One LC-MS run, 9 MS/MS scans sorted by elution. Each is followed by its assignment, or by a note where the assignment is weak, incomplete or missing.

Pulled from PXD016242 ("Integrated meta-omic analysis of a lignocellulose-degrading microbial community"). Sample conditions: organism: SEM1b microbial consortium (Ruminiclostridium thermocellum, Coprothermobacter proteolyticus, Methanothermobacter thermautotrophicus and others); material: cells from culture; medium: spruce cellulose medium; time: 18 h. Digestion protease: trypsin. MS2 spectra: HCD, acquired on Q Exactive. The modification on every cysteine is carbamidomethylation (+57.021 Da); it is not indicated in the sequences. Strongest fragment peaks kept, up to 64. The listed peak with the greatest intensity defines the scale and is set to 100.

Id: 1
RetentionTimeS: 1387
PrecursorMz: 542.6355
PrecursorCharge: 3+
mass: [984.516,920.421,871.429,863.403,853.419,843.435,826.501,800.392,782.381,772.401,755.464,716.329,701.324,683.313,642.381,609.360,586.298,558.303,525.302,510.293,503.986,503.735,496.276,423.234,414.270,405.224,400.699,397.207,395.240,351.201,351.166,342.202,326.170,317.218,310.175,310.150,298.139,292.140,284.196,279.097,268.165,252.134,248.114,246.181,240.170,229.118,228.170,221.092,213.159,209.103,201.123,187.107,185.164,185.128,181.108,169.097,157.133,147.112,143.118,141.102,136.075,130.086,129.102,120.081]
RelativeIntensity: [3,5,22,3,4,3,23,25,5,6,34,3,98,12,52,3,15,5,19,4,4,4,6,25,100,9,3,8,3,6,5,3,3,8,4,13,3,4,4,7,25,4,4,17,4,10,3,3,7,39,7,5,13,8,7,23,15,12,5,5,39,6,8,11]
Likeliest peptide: unidentified
Measured neutral mass: 1624.885 Da

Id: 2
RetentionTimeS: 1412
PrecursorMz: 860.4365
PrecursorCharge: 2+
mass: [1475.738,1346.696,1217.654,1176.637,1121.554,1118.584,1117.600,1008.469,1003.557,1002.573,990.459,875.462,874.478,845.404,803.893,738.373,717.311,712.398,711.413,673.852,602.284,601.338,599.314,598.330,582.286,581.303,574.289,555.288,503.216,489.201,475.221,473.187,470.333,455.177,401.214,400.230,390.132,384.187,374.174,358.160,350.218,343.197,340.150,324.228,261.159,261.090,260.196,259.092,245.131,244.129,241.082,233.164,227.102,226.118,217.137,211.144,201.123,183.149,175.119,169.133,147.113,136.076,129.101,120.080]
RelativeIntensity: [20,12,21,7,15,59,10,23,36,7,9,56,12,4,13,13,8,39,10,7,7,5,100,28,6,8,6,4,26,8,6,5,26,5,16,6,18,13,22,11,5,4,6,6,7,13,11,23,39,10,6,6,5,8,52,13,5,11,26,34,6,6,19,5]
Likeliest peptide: LMEEVDKYIPTPQ[Deamidated]R
Confidence in the match: 0.95
Also possible: none
Modified residues: deamidation on Q13; Molecular formula: C76H122N18O25S; Theoretical neutral mass: 1718.8549 Da; Matched intensity: 78%; From protein: Elongation factor Tu (tuf, A3DJ00); Measured neutral mass: 1718.858 Da
Peak identities: 175.119 y1; 401.214 y3; 599.314 y5; 712.398 y6; 875.462 y7; 1003.557 y8; 1118.584 y9; 1217.654 y10; 1346.696 y11; 673.852 y11(2+); 1475.738 y12; 738.373 y12(2+); 803.893 y13(2+); 245.131 b2; 374.174 b3; 503.216 b4; 602.284 b5; 717.311 b6; 845.404 b7; 1008.469 b8; 1121.554 b9; 384.187 y3-NH3; 581.303 y5-H2O; 582.286 y5-NH3; 990.459 b8-H2O; 217.137 a2; 475.221 a4; 574.289 a5; 183.149 internal-IP-CO; 211.144 internal-IP; 227.102 internal-PQ[Deamidated]; 241.082 internal-EE-H2O; 244.129 internal-DK; 259.092 internal-EE; 261.090 internal-ME; 340.150 internal-EEV-H2O; 343.197 internal-VDK; 358.160 internal-EEV; 390.132 internal-MEE; 473.187 internal-EEVD; 489.201 internal-MEEV; 136.076 immonium Y

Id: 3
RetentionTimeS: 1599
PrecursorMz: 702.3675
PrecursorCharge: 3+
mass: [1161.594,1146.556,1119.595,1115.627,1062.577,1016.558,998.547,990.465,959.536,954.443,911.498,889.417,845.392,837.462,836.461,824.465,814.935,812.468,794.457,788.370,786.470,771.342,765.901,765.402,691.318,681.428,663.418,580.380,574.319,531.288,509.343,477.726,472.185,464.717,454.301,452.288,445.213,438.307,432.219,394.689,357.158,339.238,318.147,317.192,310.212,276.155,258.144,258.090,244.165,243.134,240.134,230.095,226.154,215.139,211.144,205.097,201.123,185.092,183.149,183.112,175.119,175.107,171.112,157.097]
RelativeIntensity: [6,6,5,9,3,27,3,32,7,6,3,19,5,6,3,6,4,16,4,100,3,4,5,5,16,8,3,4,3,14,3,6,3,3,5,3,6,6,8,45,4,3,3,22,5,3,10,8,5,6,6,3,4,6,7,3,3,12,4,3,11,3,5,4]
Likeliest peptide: SGIM[Oxidation]AVASGYHDIVIAAGVEK via the M+1 peak
Confidence in the match: 0.60
Also possible: none
Measured neutral mass: 2104.081 Da (M+1 peak)
Peak identities: 276.155 y2; 574.319 y6; 786.470 y8; 765.402 y15(2+); 814.935 y16(2+); 258.144 b3; 240.134 b3-H2O; 765.901 y15(2+)+i

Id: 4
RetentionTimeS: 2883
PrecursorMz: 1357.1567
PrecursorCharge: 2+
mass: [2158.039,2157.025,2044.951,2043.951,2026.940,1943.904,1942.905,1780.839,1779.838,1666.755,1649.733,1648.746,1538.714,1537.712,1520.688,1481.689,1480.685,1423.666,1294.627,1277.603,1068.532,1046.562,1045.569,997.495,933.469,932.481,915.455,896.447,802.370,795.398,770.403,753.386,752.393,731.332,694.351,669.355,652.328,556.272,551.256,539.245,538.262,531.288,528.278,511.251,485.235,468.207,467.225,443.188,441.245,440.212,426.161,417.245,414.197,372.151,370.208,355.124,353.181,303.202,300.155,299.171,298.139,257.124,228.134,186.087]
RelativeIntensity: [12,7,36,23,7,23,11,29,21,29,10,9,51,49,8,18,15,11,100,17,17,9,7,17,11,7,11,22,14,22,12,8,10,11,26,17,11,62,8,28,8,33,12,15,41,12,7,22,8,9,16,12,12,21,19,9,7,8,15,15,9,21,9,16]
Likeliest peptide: DAINAAITYLEGGEPEATTTYNNGVK via the M+1 peak
Confidence in the match: 0.99
Also possible: none
Modified residues: none; Molecular formula: C117H182N30O44; Theoretical neutral mass: 2711.2926 Da; Matched intensity: 85%; From protein: Periplasmic sugar-binding protein (rbsB, B5Y8T2); Measured neutral mass: 2712.299 Da (M+1 peak)
Peak identities: 303.202 y3; 417.245 y4; 531.288 y5; 694.351 y6; 795.398 y7; 896.447 y8; 997.495 y9; 1068.532 y10; 1294.627 y12; 1423.666 y13; 1480.685 y14; 1537.712 y15; 1666.755 y16; 1779.838 y17; 1942.905 y18; 2043.951 y19; 2157.025 y20; 300.155 b3; 414.197 b4; 485.235 b5; 556.272 b6; 669.355 b7; 770.403 b8; 933.469 b9; 1277.603 y12-NH3; 1520.688 y15-NH3; 1648.746 y16-H2O; 1649.733 y16-NH3; 467.225 b5-H2O; 468.207 b5-NH3; 538.262 b6-H2O; 539.245 b6-NH3; 652.328 b7-NH3; 752.393 b8-H2O; 915.455 b9-H2O; 528.278 a6; 186.087 internal-NA; 228.134 internal-IN; 257.124 internal-NAA; 298.139 internal-PEA; 299.171 internal-AIN; 370.208 internal-AINA; 1481.689 y14+i; 1538.714 y15+i; 1780.839 y17+i; 1943.904 y18+i; 2044.951 y19+i; 2158.039 y20+i

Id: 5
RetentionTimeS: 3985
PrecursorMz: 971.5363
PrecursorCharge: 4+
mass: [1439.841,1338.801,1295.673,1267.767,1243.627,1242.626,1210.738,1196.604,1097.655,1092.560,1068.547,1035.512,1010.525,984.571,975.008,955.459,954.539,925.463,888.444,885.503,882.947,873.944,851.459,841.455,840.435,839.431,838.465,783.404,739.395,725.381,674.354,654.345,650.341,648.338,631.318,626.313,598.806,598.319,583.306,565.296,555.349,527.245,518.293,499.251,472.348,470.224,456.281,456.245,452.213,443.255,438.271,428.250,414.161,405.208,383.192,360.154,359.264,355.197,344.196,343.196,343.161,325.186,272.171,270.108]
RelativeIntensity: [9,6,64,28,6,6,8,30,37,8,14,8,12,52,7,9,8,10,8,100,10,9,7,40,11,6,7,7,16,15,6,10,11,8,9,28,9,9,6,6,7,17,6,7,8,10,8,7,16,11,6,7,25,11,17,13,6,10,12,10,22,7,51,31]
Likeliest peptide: VENLYAQHIQVPGDISIAAYFITAGLIVPNSDIVIK via the M+1 peak
Confidence in the match: 0.99
Also possible: none
Modified residues: none; Molecular formula: C180H285N43O52; Theoretical neutral mass: 3881.0979 Da; Matched intensity: 66%; From protein: 3-phosphoshikimate 1-carboxyvinyltransferase (aroA, A3DGD9); Measured neutral mass: 3882.116 Da (M+1 peak)
Peak identities: 359.264 y3; 472.348 y4; 885.503 y8; 443.255 y8(2+); 984.571 y9; 1097.655 y10; 1210.738 y11; 1267.767 y12; 1338.801 y13; 1439.841 y14; 343.161 b3; 456.245 b4; 955.459 b8; 1068.547 b9; 1196.604 b10; 598.806 b10(2+); 1295.673 b11; 648.338 b11(2+); 725.381 b13(2+); 839.431 b15(2+); 882.947 b16(2+); 975.008 b18(2+); 1010.525 b19(2+); 873.944 b16-H2O(2+); 428.250 a4; 270.108 internal-PGD; 325.186 internal-QVP; 343.196 internal-SIAA; 383.192 internal-PGDI; 414.161 internal-PNSD; 438.271 internal-IQVP; 470.224 internal-PGDIS; 527.245 internal-PNSDI; 583.306 internal-PGDISI; 626.313 internal-PNSDIV

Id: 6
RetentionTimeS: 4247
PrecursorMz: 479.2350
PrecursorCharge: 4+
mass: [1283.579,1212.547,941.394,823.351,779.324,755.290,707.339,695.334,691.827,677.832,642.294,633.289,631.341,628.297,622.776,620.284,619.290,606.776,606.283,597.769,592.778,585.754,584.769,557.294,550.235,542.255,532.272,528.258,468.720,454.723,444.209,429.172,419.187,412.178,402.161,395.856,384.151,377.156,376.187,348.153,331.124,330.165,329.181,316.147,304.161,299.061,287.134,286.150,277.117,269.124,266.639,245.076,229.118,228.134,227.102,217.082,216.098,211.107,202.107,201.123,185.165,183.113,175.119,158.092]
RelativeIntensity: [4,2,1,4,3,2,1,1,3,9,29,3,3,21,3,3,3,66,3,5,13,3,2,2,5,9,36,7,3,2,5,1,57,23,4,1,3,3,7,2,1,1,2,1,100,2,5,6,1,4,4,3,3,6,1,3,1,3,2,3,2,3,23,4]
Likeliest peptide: LNTDIIDIFEAVIDER plus a calcium ion in place of two protons (+37.947 Da), site not determined
Confidence in the match: 0.90
Also possible: none
From protein: Phosphoribosylamine--glycine ligase (purD, A3DEU8); Measured neutral mass: 1912.911 Da
Peak identities: 175.119 y1; 304.161 y2; 419.187 y3; 532.272 y4; 266.639 y4(2+); 631.341 y5; 622.776 y10(2+); 228.134 b2; 329.181 b3; 444.209 b4; 557.294 b5; 823.351 b7; 1212.547 b10; 1283.579 b11; 158.092 y1-NH3; 286.150 y2-H2O; 287.134 y2-NH3; 402.161 y3-NH3; 211.107 b2-NH3; 201.123 internal-DI-CO; 216.098 internal-NT; 217.082 internal-TD; 229.118 internal-DI; 245.076 internal-DE; 277.117 internal-FE; 330.165 internal-TDI; 331.124 internal-NTD; 348.153 internal-FEA

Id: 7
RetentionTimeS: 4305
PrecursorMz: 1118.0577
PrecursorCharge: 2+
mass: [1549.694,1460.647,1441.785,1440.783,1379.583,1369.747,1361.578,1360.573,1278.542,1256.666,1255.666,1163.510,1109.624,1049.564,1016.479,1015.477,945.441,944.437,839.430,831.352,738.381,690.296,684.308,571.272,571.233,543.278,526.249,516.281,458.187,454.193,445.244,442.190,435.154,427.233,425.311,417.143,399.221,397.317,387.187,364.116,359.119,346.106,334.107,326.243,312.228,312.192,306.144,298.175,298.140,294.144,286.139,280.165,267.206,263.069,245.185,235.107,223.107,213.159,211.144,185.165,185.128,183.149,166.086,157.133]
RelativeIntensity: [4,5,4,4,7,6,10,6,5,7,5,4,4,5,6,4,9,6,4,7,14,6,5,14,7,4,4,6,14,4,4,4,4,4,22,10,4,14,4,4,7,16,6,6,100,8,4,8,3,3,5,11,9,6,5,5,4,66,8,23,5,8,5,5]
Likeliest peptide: GDADVIITGGSEAPITPLSFAGF
Confidence in the match: 0.90
Also possible: none
Modified residues: none; Molecular formula: C101H155N23O34; Theoretical neutral mass: 2234.1107 Da; Matched intensity: 13%; From protein: 3-oxoacyl-[acyl-carrier-protein] synthase 2 (Cthe_0932, A3DDY7); Measured neutral mass: 2234.101 Da
Peak identities: 166.086 y1; 223.107 y2; 294.144 y3; 738.381 y7; 839.430 y8; 1049.564 y10; 359.119 b4; 458.187 b5; 571.272 b6; 543.278 a6

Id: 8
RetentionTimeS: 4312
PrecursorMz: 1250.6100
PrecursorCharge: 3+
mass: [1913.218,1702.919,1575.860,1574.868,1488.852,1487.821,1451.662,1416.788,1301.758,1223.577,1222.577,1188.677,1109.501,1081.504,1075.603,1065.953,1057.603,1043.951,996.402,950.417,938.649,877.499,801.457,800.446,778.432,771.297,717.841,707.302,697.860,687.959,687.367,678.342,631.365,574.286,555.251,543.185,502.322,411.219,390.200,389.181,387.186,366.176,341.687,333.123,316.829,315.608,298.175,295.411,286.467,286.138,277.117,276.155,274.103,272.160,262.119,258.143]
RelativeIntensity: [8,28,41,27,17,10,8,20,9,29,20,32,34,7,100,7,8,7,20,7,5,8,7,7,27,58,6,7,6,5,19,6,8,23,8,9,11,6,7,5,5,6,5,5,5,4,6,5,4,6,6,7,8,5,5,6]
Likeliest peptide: M[Oxidation]EEHLDPGALLGTADSMNFGASADILPTVFEILEK via the M+2 peak
Confidence in the match: 0.80
Also possible: M[Oxidation]EEHLDPGALLGTADSMN[Deamidated]FGASADILPTVFEILEK via the M+1 peak 0.10
Deamidation and a 13C precursor both add about 1 Da.
From protein: 5,10-methenyltetrahydromethanopterin hydrogenase (hmd, O27211); Measured neutral mass: 3748.808 Da (M+2 peak)
Peak identities (first sequence): 276.155 y2; 502.322 y4; 631.365 y5; 778.432 y6; 877.499 y7; 1075.603 y9; 1188.677 y10; 1301.758 y11; 1416.788 y12; 1487.821 y13; 1574.868 y14; 1702.919 y16; 543.185 b4; 771.297 b6; 996.402 b9; 1109.501 b10; 555.251 b10(2+); 1222.577 b11; 1451.662 b14; 258.143 y2-H2O; 1057.603 y9-H2O; 707.302 b6-CH4SO; 262.119 internal-NF; 272.160 internal-LGT; 274.103 internal-ADS; 277.117 internal-FE; 298.175 internal-PTV; 333.123 internal-SMN; 366.176 internal-HLD; 387.186 internal-SADI; 390.200 internal-FEI; 574.286 internal-PTVFE; 687.367 internal-PTVFEI; 1223.577 b11+i; 1575.860 y14+i

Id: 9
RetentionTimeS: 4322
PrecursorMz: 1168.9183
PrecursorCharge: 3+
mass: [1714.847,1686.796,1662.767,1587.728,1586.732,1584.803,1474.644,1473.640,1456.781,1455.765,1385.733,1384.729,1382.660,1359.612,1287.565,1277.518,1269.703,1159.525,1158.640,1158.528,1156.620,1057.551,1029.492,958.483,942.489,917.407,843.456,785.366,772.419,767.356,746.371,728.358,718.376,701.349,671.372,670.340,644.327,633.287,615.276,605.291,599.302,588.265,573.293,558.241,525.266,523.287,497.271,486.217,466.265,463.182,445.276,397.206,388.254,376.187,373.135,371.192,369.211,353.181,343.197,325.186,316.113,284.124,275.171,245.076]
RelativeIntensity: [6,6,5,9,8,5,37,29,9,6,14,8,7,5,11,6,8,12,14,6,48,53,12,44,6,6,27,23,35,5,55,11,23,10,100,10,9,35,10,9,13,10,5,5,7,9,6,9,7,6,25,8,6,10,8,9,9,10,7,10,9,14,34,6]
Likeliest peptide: LFDEAGIPVSGTVEDM[Oxidation]LEEADIVVDATPEGIGAK via the M+1 peak
Confidence in the match: 0.90
Also possible: none
Modified residues: oxidation on M16; Molecular formula: C152H243N35O57S; Theoretical neutral mass: 3502.6913 Da; Matched intensity: 65%; From protein: Glyceraldehyde-3-phosphate dehydrogenase (gap, A0A7J4MUU4); Measured neutral mass: 3503.733 Da (M+1 peak)
Peak identities: 275.171 y3; 388.254 y4; 445.276 y5; 671.372 y7; 772.419 y8; 843.456 y9; 958.483 y10; 1057.551 y11; 1156.620 y12; 1269.703 y13; 1384.729 y14; 1455.765 y15; 1584.803 y16; 376.187 b3; 633.287 b6; 746.371 b7; 942.489 b9; 1686.796 y33-H2O(2+); 615.276 b6-H2O; 728.358 b7-H2O; 605.291 a6; 718.376 a7; 245.076 internal-DE; 284.124 internal-PEG; 316.113 internal-DEA; 371.192 internal-EAGI; 373.135 internal-DEAG; 397.206 internal-PEGI; 463.182 internal-FDEA; 525.266 internal-PEGIGA; 1385.733 y14+i